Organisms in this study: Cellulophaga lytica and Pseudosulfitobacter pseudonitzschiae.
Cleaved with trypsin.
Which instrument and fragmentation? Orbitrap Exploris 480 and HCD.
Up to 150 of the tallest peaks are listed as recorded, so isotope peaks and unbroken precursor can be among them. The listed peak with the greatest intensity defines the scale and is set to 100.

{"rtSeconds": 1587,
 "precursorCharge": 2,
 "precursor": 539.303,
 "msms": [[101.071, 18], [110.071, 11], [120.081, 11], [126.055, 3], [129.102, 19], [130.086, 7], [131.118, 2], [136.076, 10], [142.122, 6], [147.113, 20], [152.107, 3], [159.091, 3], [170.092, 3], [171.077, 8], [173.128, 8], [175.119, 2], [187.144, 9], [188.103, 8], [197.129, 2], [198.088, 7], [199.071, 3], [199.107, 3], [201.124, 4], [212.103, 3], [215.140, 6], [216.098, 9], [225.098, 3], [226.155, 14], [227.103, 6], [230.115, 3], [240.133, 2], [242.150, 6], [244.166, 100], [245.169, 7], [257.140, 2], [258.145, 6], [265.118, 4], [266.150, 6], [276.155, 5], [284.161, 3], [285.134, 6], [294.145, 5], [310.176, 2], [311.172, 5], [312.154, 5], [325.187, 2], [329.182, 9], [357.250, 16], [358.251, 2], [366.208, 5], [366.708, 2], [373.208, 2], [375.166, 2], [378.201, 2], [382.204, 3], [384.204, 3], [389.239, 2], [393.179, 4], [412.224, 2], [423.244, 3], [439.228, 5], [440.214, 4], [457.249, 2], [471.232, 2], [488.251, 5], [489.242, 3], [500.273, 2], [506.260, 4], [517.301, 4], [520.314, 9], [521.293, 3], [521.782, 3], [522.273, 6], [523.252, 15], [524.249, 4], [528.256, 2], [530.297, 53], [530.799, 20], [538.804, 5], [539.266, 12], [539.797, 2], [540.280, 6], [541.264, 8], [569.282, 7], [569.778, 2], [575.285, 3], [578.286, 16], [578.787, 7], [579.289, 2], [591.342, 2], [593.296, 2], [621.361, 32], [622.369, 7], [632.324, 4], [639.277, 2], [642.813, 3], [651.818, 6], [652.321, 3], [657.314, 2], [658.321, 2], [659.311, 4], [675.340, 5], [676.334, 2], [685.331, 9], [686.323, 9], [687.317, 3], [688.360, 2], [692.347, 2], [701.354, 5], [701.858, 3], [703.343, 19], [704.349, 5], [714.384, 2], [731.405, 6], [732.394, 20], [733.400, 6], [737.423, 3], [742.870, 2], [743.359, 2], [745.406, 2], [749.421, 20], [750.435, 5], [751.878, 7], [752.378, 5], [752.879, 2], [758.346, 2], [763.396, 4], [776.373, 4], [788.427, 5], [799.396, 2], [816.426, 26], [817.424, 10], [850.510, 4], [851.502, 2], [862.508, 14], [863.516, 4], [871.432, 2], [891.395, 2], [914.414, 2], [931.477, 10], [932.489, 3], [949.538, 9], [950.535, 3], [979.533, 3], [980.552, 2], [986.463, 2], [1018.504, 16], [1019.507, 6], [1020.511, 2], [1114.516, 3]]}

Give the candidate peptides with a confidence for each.
QSLQTYLPK
Posterior probability: 99%

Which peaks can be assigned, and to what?
147.113 (y1), 244.166 (y2), 357.250 (y3), 520.314 (y4), 621.361 (y5), 749.421 (y6), 862.508 (y7), 949.538 (y8), 216.098 (b2), 329.182 (b3), 129.102 (y1-H2O), 130.086 (y1-NH3), 226.155 (y2-H2O), 731.405 (y6-H2O), 732.394 (y6-NH3), 366.208 (y6-H2O^2), 423.244 (y7-NH3^2), 198.088 (b2-H2O), 199.071 (b2-NH3), 311.172 (b3-H2O), 312.154 (b3-NH3), 439.228 (b4-H2O), 440.214 (b4-NH3), 541.264 (b5-NH3), 703.343 (b6-H2O), 816.426 (b7-H2O), 101.071 (a1), 188.103 (a2), 530.297 (p-H2O^2), 173.128 (SL-CO internal), 201.124 (SL internal), 212.103 (QT-H2O internal), 230.115 (QT internal), 242.150 (LQ internal), 265.118 (TY internal), 375.166 (QTY-H2O internal), 378.201 (TYL internal), 393.179 (QTY internal), 506.260 (LQTY internal), 136.076 (Y immonium), 245.169 (y2 M+1), 358.251 (y3 M+1), 366.708 (y6-H2O^2 M+1), 530.799 (p-H2O^2 M+1), 622.369 (y5 M+1), 704.349 (b6-H2O M+1), 733.400 (y6-NH3 M+1), 817.424 (b7-H2O M+1), 863.516 (y7 M+1), 950.535 (y8 M+1)

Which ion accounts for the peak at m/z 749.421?
m/z 749.421, ion y6, the last 6 residues (QTYLPK), charge 1+.

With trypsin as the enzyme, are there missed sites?
No, none.

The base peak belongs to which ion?
The signal at m/z 244.166 is annotated y2: the last 2 residues (PK), charge 1+.

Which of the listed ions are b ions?
b2 and b3.